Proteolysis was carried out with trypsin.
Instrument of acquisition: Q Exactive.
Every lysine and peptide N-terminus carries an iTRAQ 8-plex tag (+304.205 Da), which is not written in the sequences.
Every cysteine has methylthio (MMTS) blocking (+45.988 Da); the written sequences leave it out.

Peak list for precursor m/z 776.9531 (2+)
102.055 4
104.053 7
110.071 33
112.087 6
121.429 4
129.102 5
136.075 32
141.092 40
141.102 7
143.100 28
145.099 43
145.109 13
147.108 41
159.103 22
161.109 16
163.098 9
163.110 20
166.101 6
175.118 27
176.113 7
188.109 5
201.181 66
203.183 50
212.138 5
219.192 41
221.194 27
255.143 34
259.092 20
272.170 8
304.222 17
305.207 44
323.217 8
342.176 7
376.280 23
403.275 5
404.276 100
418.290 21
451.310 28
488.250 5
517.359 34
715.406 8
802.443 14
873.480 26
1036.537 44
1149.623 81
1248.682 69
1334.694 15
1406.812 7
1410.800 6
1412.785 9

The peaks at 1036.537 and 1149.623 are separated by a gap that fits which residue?
They sit 113.086 apart, and that matches leucine or isoleucine (L/I) (residue mass 113.084).

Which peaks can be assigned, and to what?
imm. R-NH3 = 112.087, imm. Y = 136.075, y(1) = 175.118, y(2)-NH3 = 255.143, y(2) = 272.170, y(3)-NH3 = 342.176, a(1) = 376.280, b(1) = 404.276, b(2) = 517.359, y(7) = 715.406, y(8) = 802.443, y(9) = 873.480, y(10) = 1036.537, y(11) = 1149.623

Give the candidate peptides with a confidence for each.
VLYASALTASPR
Posterior probability: 99%

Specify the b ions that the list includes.
b1 and b2.